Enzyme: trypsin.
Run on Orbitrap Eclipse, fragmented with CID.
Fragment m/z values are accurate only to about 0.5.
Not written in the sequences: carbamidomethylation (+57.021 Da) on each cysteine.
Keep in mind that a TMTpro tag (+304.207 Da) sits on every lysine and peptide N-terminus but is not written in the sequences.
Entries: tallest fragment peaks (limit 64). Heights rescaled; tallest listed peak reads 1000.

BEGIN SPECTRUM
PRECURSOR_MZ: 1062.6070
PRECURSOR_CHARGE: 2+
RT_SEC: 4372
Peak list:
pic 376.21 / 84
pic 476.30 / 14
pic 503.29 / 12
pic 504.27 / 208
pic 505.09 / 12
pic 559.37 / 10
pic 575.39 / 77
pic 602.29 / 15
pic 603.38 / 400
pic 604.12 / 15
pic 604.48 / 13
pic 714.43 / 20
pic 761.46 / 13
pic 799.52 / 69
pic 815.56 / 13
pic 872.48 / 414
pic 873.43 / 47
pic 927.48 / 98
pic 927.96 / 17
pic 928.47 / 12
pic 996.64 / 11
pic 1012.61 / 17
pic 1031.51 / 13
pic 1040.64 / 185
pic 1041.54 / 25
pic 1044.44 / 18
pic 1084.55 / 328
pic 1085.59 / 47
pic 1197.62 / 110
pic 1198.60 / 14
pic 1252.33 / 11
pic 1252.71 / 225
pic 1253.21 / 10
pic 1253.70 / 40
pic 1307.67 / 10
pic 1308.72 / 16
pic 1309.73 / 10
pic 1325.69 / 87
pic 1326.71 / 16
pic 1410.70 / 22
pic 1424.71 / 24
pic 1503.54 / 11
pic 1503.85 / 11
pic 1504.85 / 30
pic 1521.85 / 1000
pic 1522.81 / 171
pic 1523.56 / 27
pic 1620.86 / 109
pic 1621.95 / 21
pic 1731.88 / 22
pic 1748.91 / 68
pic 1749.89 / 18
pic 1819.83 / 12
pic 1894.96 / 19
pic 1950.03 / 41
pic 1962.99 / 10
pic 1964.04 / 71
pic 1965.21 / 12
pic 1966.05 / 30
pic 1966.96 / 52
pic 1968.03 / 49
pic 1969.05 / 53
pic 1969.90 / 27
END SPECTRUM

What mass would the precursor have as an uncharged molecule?
The value is 2123.199 Da, the product of (m/z − 1.00728) and 2.

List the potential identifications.
AQVPVQLPDGTGGVQVVR
Confidence: 99%

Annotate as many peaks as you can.
376.21 (b_1+); 476.30 (a_2+); 504.27 (b_2+); 505.09 (b_2+ M+1); 575.39 (a_3+); 603.38 (b_3+); 714.43 (y_7+); 799.52 (b_5+); 872.48 (y_9+); 873.43 (y_9+ M+1); 927.48 (b_6+); 1040.64 (b_7+); 1041.54 (b_7+ M+1); 1084.55 (y_11+); 1085.59 (y_11+ M+1); 1197.62 (y_12+); 1198.60 (y_12+ M+1); 1252.71 (b_9+); 1307.67 (y_13-H2O+); 1325.69 (y_13+); 1326.71 (y_13+ M+1); 1410.70 (b_11+); 1424.71 (y_14+); 1503.85 (y_15-H2O+); 1504.85 (y_15-NH3+); 1521.85 (y_15+); 1522.81 (y_15+ M+1); 1620.86 (y_16+); 1621.95 (y_16+ M+1); 1731.88 (y_17-NH3+); 1748.91 (y_17+); 1749.89 (y_17+ M+1); 1950.03 (b_17+)

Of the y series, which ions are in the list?
y7, y9, y11, y12, y13, y14, y15, y16 and y17.

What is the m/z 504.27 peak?
That's b_2+ at m/z 504.27, in other words the first 2 residues (AQ), charge 1+.

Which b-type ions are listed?
b1, b2, b3, b5, b6, b7, b9, b11 and b17.

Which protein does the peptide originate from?
DUF3710 domain-containing protein (KY5_5998, A0A291QHM4), residues 146 to 163.